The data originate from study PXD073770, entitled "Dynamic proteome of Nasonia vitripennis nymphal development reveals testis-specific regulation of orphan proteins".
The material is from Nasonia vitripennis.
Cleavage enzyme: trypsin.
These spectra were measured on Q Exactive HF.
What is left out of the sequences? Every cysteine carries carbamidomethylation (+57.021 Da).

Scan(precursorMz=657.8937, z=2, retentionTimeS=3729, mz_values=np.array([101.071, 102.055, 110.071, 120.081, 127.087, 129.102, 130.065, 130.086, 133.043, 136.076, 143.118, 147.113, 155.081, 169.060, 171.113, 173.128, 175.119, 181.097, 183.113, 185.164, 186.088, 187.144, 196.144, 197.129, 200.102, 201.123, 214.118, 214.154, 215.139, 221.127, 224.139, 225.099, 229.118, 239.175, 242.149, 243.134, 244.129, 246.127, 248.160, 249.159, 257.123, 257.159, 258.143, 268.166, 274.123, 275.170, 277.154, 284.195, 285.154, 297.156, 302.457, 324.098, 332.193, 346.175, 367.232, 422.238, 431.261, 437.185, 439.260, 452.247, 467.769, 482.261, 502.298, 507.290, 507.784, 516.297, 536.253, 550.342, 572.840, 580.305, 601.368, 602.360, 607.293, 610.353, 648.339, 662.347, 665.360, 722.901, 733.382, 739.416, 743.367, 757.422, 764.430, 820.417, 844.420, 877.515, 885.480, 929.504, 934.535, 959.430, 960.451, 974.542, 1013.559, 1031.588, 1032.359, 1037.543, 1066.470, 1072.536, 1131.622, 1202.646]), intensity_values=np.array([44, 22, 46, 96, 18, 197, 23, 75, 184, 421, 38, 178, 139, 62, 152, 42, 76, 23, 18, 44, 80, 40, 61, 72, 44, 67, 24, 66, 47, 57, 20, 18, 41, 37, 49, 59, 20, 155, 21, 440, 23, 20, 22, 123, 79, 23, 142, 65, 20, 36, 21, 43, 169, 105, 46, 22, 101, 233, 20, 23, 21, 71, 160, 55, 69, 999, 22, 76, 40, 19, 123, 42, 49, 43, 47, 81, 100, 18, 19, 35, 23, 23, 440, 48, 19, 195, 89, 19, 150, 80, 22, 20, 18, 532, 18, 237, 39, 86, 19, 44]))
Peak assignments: 147.11 y1 +K | 275.17 y2 +Q | 422.24 y3 +F | 665.36 y5 +DK | 764.43 y6 +V | 877.52 y7 +L | 439.26 y7(2+) | 934.54 y8 +G | 467.77 y8(2+) | 1031.59 y9 +P | 516.30 y9(2+) | 572.84 y10(2+) +I | 171.11 b2 +IG | 284.20 b3 +I | 129.10 y1-H2O | 130.09 y1-NH3 | 257.16 y2-H2O | 258.14 y2-NH3 | 648.34 y5-NH3 | 507.29 y9-H2O(2+) | 507.78 y9-NH3(2+) | 143.12 a2 | 268.17 int(GIP) | 367.23 int(PGLV) | 482.26 int(PGLVD) | 610.35 int(PGLVDK) | 101.07 immonium Q | 120.08 immonium F
Interpretation: IGIPGLVDKFQK [0.99]
Modifications: none
Precursor error: +1.6 ppm
Matched intensity: 44%
Precursor neutral mass: 1313.773 Da
Residues the ladder does not order: I1-G2, D8-K9
Likely interfering peptide: LYCIYVAVGQK [z=2] - 277.15 b2 | 332.19 y3 | 431.26 y4 | 437.19 b3 | 502.30 y5 | 601.37 y6 | 1037.54 y9